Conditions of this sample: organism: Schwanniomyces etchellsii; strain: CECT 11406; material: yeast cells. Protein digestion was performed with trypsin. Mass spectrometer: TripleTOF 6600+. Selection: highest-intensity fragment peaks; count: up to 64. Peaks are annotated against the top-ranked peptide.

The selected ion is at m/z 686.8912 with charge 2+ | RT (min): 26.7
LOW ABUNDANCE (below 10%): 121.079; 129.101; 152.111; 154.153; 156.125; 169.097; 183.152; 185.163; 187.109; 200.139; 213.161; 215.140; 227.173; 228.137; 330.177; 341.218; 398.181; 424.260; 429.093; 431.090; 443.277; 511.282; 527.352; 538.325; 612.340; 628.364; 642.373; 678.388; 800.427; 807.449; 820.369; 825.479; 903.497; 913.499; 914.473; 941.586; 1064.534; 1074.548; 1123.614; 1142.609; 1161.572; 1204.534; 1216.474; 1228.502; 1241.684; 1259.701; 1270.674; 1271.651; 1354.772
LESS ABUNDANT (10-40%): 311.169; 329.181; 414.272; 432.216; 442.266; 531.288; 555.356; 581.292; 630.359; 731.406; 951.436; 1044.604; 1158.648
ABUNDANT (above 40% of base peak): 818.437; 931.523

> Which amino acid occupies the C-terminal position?
It is arginine (R).

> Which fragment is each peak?
432.216	y3
531.288	y4
630.359	y5
731.406	y6
818.437	y7
931.523	y8
1044.604	y9
1158.648	y10
1259.701	y11
215.140	b2
329.181	b3
442.266	b4
555.356	b5
642.373	b6
612.340	y5-H2O
800.427	y7-H2O
913.499	y8-H2O
1241.684	y11-H2O
311.169	b3-H2O
424.260	b4-H2O
538.325	b5-NH3
825.479	b8-NH3
414.272	a4
527.352	a5
678.388	precursor-NH3²⁺
200.139	internal-NL-CO
228.137	internal-NL
341.218	internal-NLL

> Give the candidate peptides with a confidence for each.
LTNLLSTVVQER
Match confidence: secure

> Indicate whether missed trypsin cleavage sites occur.
No.